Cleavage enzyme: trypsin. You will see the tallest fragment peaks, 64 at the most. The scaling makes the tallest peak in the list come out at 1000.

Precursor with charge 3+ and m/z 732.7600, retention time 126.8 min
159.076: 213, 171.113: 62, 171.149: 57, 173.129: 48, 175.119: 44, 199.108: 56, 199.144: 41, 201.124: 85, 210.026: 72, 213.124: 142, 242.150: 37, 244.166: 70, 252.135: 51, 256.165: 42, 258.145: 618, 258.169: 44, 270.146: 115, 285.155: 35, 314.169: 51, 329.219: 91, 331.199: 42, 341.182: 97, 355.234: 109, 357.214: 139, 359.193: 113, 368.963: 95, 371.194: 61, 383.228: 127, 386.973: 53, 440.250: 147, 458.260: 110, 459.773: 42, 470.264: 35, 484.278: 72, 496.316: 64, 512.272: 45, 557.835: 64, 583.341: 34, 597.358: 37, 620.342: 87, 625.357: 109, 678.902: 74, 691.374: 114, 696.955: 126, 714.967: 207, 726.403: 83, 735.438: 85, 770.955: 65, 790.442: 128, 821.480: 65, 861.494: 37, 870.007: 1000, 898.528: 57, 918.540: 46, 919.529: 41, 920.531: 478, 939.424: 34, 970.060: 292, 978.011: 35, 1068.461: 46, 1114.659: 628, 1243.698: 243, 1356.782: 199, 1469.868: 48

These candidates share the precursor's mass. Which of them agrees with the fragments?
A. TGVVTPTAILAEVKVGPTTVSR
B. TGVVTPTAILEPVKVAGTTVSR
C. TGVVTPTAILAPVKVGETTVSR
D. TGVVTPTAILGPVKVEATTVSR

B.

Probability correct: 99%
Assigned peaks: 159.08 b2, 171.11 internal-VA, 171.15 internal-VV-CO, 173.13 internal-VT-CO, 175.12 y1, 199.11 internal-TP, 199.14 internal-VV, 201.12 internal-VT, 252.14 internal-PTA-H2O, 256.17 internal-GVV, 258.15 b3, 270.15 internal-PTA, 329.22 a4, 357.21 b4, 359.19 internal-GTTV, 371.19 internal-TPTA, 383.23 internal-PTAI, 440.25 b5-H2O, 458.26 b5, 459.77 y9++, 496.32 internal-PTAIL, 557.84 y11++, 620.34 y6, 625.36 internal-PTAILE, 678.90 y13++, 691.37 y7, 735.44 y14++, 770.96 y15++, 790.44 y8, 821.48 y16++, 861.49 y17-NH3++, 870.01 y17++, 918.54 y9, 920.53 y18++, 970.06 y19++, 1114.66 y11, 1243.70 y12, 1356.78 y13, 1469.87 y14